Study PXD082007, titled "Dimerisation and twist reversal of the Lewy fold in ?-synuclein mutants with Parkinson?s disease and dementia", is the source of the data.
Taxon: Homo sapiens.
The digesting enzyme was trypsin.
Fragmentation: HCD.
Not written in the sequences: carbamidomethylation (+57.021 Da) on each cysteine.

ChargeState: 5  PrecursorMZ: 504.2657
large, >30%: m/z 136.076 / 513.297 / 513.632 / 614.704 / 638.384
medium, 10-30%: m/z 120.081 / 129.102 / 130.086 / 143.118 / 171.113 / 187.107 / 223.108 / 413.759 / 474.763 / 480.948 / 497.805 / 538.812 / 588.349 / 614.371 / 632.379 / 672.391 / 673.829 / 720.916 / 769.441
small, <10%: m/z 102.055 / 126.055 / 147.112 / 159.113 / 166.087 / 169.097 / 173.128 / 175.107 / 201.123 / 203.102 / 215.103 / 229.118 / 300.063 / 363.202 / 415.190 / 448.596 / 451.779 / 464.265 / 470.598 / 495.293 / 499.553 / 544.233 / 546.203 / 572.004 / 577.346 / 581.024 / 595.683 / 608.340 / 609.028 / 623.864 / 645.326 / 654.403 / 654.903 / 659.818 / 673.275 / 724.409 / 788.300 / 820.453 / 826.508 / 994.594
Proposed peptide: DVESDLASYPPPAVSSSLVSRGRK, fairly high
Modified residues: none
Elemental formula: C108H177N31O38
Mass error: +2.0 ppm
Matched intensity: 39%
Cleavages seen: 11 of 23
Protein: Protein bassoon (BSN, Q9UPA5)
Protein's organism: Homo sapiens
Residues the ladder does not order: D1-V2, E3-D5, L6-Y9, S17-R23
Marked peaks:
* 102.055 = imm(E)
* 129.102 = y(1)-H2O
* 130.086 = y(1)-NH3
* 136.076 = imm(Y)
* 147.112 = y(1)
* 187.107 = a(2)
* 215.103 = b(2)
* 363.202 = internal PPPA
* 448.596 = y(13)+++
* 451.779 = y(8)++
* 480.948 = y(14)+++
* 495.293 = y(9)++
* 513.297 = y(15)+++
* 513.632 = y(15)+++ iso1
* 538.812 = y(10)++
* 546.203 = b(5)
* 588.349 = y(11)++
* 623.864 = y(12)++
* 672.391 = y(13)++
* 720.916 = y(14)++
* 769.441 = y(15)++